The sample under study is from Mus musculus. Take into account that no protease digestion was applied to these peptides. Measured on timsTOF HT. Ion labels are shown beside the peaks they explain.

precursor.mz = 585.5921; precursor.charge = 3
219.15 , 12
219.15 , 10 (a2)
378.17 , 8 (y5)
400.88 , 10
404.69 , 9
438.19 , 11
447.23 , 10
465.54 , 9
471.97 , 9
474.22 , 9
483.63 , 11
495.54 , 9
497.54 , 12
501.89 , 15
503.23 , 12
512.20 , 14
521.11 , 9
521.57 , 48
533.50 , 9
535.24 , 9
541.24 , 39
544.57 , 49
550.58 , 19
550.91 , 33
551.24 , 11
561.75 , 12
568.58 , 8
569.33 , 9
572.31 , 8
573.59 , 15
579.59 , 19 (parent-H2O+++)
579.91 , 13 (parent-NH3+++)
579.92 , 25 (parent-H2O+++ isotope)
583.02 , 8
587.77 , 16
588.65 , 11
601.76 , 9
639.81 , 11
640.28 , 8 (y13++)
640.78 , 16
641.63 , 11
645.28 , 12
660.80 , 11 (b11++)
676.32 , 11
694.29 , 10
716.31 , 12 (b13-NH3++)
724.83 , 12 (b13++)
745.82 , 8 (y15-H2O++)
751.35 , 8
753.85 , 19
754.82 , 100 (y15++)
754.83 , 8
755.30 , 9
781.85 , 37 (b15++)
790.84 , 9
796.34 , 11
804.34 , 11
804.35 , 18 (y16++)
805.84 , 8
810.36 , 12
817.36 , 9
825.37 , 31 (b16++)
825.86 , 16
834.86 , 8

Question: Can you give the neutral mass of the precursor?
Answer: 1753.754 Da, found by subtracting 1.00728 from the m/z and multiplying the difference by 3.

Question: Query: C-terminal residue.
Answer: Serine (S)

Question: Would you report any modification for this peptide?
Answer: None to report.

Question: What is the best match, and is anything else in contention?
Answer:
#1 FVDNHDNQRGHGAGGSS (prob. 99%)

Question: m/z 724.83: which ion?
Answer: That's b13++ at m/z 724.83, in other words the first 13 residues (FVDNHDNQRGHGA), charge 2+.

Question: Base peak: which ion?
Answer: The peak at m/z 754.82 belongs to y15++, i.e. the last 15 residues (DNHDNQRGHGAGGSS), charge 2+.

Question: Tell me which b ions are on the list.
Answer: b11, b13, b15 and b16.